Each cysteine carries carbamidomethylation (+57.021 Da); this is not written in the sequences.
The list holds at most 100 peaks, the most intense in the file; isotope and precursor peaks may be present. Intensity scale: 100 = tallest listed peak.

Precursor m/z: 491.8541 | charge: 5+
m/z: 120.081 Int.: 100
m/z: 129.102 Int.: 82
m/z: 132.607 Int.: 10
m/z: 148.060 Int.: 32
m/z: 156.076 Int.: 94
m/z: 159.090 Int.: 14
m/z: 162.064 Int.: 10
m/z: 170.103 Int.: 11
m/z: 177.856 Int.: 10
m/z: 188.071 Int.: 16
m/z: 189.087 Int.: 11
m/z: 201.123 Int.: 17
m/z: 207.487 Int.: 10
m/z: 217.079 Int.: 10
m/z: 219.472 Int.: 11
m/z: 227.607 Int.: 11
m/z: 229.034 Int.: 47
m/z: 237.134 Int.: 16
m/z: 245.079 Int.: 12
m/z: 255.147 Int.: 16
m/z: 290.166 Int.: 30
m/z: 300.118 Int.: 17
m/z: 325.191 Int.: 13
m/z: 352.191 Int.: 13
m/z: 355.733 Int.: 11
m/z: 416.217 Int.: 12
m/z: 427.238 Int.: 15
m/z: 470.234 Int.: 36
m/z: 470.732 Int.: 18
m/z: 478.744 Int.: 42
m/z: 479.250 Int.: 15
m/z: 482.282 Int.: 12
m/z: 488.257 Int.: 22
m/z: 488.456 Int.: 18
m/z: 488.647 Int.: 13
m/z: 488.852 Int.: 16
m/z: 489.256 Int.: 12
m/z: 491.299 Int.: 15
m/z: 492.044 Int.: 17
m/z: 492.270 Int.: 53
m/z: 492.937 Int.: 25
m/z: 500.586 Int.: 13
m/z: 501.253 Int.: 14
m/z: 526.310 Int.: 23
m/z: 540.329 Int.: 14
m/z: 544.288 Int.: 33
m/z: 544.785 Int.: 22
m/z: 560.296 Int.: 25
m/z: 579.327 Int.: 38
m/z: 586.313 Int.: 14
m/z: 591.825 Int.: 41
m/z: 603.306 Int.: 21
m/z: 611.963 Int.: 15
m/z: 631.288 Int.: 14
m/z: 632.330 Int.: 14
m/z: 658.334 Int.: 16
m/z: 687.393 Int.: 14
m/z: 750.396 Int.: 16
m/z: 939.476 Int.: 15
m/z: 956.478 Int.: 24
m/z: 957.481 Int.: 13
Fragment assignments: 156.076 -> y1, 255.147 -> y2, 482.282 -> y4, 579.327 -> y5, 290.166 -> y5++, 544.288 -> y9++, 658.334 -> y11++, 750.396 -> y13++, 500.586 -> y13+++, 526.310 -> b4, 956.478 -> b8, 478.744 -> b8++, 237.134 -> y2-H2O, 591.825 -> y10-H2O++, 470.234 -> b8-NH3++, 488.257 -> precursor-H2O^5, 488.456 -> precursor-NH3^5, 300.118 -> int DPS, 120.081 -> F immonium, 470.732 -> b8-NH3++ iso1, 957.481 -> b8 iso1
What it could be:
#1 KLFHVSEDPSDLNEKHPNLVH: 90%
From protein: Glycogen debranching enzyme (AGL, P35573); Location: 1337-1357; Taxon: Homo sapiens; Observed mass: 2454.234 Da; Stretches of unproven order: K1-H4, V5-D8, P9-S10, D11-L12, N13-H16, N18-L19

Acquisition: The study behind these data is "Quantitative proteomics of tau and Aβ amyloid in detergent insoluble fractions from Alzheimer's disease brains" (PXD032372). Organism: Homo sapiens. Sample conditions: material: frontal cortex; clinical group: Alzheimer's disease. Enzyme: Lys-N. Which instrument and fragmentation? Orbitrap Eclipse and HCD.